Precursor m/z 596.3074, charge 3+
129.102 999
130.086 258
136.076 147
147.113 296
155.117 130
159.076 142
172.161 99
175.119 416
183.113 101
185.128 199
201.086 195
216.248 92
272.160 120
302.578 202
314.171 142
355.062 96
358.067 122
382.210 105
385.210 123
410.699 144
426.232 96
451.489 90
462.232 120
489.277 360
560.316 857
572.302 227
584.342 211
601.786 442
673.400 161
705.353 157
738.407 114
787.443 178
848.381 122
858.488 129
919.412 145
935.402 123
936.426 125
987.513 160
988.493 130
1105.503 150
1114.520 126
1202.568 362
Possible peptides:
- TDKVQPMEANIASVQR | very high
Chemical formula: C74H127N23O26S | Mass error: -2.2 ppm | Share of listed intensity explained: 32% | Cleavages seen: 8 of 15 | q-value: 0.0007 | Order taken from the database: T1-Q5, P6-M7, S13-Q15
Peak labels:
| m/z | ion |
|---|---|
| 175.119 | y1 |
| 272.160 | internal-IAS |
| 426.232 | b4-H2O |
| 489.277 | y4 |
| 560.316 | y5 |
| 572.302 | b5 |
| 673.400 | y6 |
| 787.443 | y7 |
| 858.488 | y8 |
| 987.513 | y9 |
| 1114.520 | b10 |

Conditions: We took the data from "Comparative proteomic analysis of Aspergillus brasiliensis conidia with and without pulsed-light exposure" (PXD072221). Sample from Aspergillus brasiliensis CBS 101740. Sample conditions: strain: CBS 101740; material: conidia; treatment: untreated control; dose: 0 J/cm2. Digestion enzyme: trypsin. Recorded on Q Exactive HF.